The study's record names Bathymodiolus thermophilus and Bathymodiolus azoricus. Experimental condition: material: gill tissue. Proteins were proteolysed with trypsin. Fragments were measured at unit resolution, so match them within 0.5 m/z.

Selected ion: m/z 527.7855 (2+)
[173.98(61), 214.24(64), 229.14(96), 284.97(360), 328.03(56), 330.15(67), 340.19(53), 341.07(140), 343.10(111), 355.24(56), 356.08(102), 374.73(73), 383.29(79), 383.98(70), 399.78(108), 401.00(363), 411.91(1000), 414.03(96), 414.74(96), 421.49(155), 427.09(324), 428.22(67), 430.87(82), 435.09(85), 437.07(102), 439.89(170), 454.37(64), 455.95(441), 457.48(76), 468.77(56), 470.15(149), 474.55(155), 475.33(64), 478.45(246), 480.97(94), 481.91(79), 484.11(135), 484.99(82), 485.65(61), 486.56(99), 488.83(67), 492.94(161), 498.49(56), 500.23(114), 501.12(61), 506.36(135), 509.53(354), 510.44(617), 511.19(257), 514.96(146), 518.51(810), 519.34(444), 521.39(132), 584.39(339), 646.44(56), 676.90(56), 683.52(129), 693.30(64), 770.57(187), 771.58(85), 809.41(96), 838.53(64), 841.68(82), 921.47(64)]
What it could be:
- VNASVSNHVK, probability 0.99
Modified residues: none
Molecular formula: C44H75N15O15
Theoretical neutral mass: 1053.5567 Da
Precursor error: -0.2 ppm
Residues the ladder does not order: S6-N7, V9-K10
What each peak is:
[173.98(61) ?, 214.24(64) b2, 229.14(96) ?, 284.97(360) b3, 328.03(56) ?, 330.15(67) ?, 340.19(53) ?, 341.07(140) ?, 343.10(111) ?, 355.24(56) b4-NH3, 356.08(102) ?, 374.73(73) ?, 383.29(79) y3, 383.98(70) ?, 399.78(108) ?, 401.00(363) ?, 411.91(1000) ?, 414.03(96) ?, 414.74(96) ?, 421.49(155) y8(2+), 427.09(324) ?, 428.22(67) ?, 430.87(82) ?, 435.09(85) ?, 437.07(102) ?, 439.89(170) ?, 454.37(64) b5-NH3, 455.95(441) ?, 457.48(76) ?, 468.77(56) ?, 470.15(149) ?, 474.55(155) ?, 475.33(64) ?, 478.45(246) y9(2+), 480.97(94) ?, 481.91(79) ?, 484.11(135) ?, 484.99(82) ?, 485.65(61) ?, 486.56(99) ?, 488.83(67) ?, 492.94(161) ?, 498.49(56) ?, 500.23(114) ?, 501.12(61) ?, 506.36(135) ?, 509.53(354) ?, 510.44(617) ?, 511.19(257) ?, 514.96(146) ?, 518.51(810) p-H2O(2+), 519.34(444) ?, 521.39(132) ?, 584.39(339) y5, 646.44(56) ?, 676.90(56) ?, 683.52(129) y6, 693.30(64) ?, 770.57(187) y7, 771.58(85) y7 isotope, 809.41(96) b8, 838.53(64) ?, 841.68(82) y8, 921.47(64) ?]